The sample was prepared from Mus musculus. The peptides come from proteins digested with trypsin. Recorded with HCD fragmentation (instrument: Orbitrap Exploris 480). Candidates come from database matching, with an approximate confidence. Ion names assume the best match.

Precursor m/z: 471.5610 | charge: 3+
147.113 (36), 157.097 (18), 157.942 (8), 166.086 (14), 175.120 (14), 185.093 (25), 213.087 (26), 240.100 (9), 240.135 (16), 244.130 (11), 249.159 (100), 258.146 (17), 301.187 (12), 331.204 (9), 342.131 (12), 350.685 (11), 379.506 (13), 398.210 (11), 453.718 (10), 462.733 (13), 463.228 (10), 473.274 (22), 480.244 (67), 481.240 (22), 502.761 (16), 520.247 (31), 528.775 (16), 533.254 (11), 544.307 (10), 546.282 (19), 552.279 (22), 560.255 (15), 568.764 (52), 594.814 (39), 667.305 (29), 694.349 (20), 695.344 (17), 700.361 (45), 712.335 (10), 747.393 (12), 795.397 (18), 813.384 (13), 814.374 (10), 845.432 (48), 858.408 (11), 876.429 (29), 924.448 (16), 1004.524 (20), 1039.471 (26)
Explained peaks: y1 +K (147.113); y4 +YGN (481.240); y5 +A (552.279); y6 +D (667.305); y7 +K (795.397); y7^2 (398.210); y8 +E (924.448); y8^2 (462.733); y9 +D (1039.471); y9^2 (520.247); y10^2 +P (568.764); y2-17 (244.130); y4-18 (463.228); y8-18^2 (453.718); y10-17^2 (560.255); a2 (249.159); int PDE (342.131)
Candidates:
1. YLPDEKDAYGNK, 0.99
Elemental formula: C63H93N15O22; Share of listed intensity explained: 41%; Bond coverage: 8 of 11; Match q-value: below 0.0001; Protein: Proto-oncogene c-Rel (Rel, P15307); Position in protein: 279-290